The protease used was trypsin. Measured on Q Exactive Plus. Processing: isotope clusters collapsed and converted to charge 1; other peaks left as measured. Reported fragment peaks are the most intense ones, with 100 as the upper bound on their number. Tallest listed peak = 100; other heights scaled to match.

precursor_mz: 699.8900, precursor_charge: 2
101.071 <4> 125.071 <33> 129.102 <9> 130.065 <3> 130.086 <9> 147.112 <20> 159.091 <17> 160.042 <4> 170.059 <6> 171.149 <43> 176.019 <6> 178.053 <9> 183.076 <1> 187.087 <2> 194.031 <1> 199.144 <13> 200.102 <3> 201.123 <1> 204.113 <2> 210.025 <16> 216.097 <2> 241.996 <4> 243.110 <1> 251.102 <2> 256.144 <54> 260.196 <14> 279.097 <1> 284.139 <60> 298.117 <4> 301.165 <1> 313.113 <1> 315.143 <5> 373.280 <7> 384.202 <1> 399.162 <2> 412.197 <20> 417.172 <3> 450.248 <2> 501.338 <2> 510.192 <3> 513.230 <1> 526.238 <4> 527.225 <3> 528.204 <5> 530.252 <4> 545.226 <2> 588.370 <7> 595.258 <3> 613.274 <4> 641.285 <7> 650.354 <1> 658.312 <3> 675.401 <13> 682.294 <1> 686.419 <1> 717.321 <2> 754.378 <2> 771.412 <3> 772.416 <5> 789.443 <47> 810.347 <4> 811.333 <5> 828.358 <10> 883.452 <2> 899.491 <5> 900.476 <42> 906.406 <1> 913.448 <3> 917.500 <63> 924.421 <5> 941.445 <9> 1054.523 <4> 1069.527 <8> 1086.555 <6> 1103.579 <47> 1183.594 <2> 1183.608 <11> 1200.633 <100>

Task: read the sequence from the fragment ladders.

The precursor at m/z 699.8900, charge 2+, has a neutral mass of 1397.765 Da.

y ladder, read from the C-terminal end, beginning with water plus a proton (19.018):
y1 147.112: +128.094 = K
y2 260.196: +113.084 = L/I
y3 373.280: +113.084 = L/I
y4 501.338: +128.058 = Q
y5 588.370: +87.032 = S
y6 675.401: +87.031 = S
y7 789.443: +114.042 = N
y8 917.500: +128.057 = Q
y9 1103.579: +186.079 = W
y10 1200.633: +97.054 = P
MH+ minus the last y ion: 198.14 = maybe V + V

So far the sequence reads [gap 198.14]PWQNSSQLLK, with masses in place of the unread parts. Mass does not tell L from I, so L stands for either.

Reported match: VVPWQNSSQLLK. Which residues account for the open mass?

Gap 198.14 -> VV (198.137)
Calculated mass 1397.767 Da; observed 1397.765 Da.

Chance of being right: 99%
Matched peaks:
ion	m/z
y(10)	1200.633
y(8)	917.500
int PW	284.139
int PW-CO	256.144
y(7)	789.443
y(9)	1103.579
a(2)	171.149
y(8)-NH3	900.476
int PWQ	412.197
y(1)	147.112
imm W	159.091
y(2)	260.196
b(2)	199.144
y(6)	675.401
y(10)-NH3	1183.608
y(1)-H2O	129.102
y(1)-NH3	130.086
y(5)	588.370
y(3)	373.280
y(9)-NH3	1086.555
y(8)-H2O	899.491
y(7)-NH3	772.416
int WQ	315.143
int PWQN	526.238
int PWQNS	613.274
imm Q	101.071
int QNSS	417.172
y(4)	501.338
y(8)-H2O^2	450.248
int SQ	216.097
int QN	243.110
y(11)^2	650.354